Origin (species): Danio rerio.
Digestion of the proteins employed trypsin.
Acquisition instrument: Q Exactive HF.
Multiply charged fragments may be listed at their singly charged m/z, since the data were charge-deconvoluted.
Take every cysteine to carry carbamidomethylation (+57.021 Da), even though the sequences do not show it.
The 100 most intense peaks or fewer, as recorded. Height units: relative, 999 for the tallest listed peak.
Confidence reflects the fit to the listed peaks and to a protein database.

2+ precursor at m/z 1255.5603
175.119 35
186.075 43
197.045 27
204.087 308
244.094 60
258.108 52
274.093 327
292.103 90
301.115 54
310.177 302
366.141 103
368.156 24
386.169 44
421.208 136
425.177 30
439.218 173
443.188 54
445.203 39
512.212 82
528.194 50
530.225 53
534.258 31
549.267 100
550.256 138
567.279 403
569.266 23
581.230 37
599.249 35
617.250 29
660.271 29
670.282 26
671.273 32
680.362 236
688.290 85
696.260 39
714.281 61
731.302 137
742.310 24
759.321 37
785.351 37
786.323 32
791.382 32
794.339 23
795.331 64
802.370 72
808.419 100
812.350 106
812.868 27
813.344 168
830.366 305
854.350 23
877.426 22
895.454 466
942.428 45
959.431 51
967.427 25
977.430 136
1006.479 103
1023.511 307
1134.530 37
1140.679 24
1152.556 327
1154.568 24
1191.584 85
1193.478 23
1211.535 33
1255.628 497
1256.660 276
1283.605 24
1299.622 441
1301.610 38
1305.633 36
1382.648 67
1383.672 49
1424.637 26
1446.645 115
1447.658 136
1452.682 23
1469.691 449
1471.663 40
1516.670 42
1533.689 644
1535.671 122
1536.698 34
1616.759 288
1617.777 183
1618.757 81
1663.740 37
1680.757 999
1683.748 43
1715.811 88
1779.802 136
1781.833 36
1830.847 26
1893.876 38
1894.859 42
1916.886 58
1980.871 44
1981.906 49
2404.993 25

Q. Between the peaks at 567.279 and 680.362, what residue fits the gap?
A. A gap of 113.083 fits leucine or isoleucine (L/I), residue mass 113.084.

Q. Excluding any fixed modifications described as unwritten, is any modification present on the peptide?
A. Yes, report oxidation on M13.

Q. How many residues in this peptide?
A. A total of 23 residues.

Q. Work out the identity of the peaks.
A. internal GGE at 244.094; internal EQ at 258.108; internal GGEG at 301.115; y2 at 310.177; b5-H2O at 368.156; b5 at 386.169; y3-H2O at 421.208; b6-H2O at 425.177; y3 at 439.218; b6 at 443.188; b7-H2O at 512.212; b7 at 530.225; internal IQEY at 534.258; y4-H2O at 549.267; y4-NH3 at 550.256; y4 at 567.279; b8-H2O at 599.249; b8 at 617.250; y5 at 680.362; b9-NH3 at 714.281; b9 at 731.302; y6-NH3 at 791.382; a10 at 802.370; y6 at 808.419; b10-H2O at 812.350; b10-NH3 at 813.344; b10 at 830.366; y7 at 895.454; b11-H2O at 959.431; b11 at 977.430; y8-NH3 at 1006.479; y8 at 1023.511; y9-H2O at 1134.530; y9 at 1152.556; b13-H2O at 1193.478; y22-NH3++ at 1211.535; y10 at 1299.622; y11 at 1446.645; y11 isotope at 1447.658; y12-CH4SO at 1469.691; y12-NH3 at 1516.670; y12 at 1533.689; y13-CH4SO at 1616.759; y13-NH3 at 1663.740; y13 at 1680.757; y14 at 1779.802; y15 at 1893.876; y16 at 1980.871

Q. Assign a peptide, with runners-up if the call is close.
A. {"AAGGEGSSNVFSM(ox)FEQSQIQEYK": "99%"}

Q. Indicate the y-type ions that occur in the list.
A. y2, y3, y4, y5, y6, y7, y8, y9, y10, y11, y12, y13, y14, y15 and y16.

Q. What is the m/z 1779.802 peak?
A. m/z 1779.802 represents y14, namely the last 14 residues (VFSMFEQSQIQEYK), charge 1+.